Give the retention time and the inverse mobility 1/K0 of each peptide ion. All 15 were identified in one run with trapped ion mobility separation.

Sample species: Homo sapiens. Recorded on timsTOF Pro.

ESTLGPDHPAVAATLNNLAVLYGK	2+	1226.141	80.3	1.321
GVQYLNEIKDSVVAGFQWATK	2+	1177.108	94.4	1.328
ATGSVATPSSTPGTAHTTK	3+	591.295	21.4	0.893
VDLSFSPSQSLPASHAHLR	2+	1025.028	52.3	1.230
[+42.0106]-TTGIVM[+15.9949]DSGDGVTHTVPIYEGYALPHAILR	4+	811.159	79.0	1.116
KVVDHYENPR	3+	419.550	13.4	0.762
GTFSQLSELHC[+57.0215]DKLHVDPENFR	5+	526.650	59.2	0.852
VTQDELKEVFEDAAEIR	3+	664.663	78.5	0.940
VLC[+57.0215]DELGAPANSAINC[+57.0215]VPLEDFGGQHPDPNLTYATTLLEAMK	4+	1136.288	103.0	1.101
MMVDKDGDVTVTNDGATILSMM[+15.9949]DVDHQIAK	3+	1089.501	68.7	1.263
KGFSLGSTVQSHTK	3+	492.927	26.6	0.813
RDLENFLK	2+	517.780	41.5	0.872
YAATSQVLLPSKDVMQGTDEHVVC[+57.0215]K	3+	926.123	54.0	1.169
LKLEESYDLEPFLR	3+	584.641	73.9	0.862
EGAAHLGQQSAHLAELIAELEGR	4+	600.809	79.4	0.882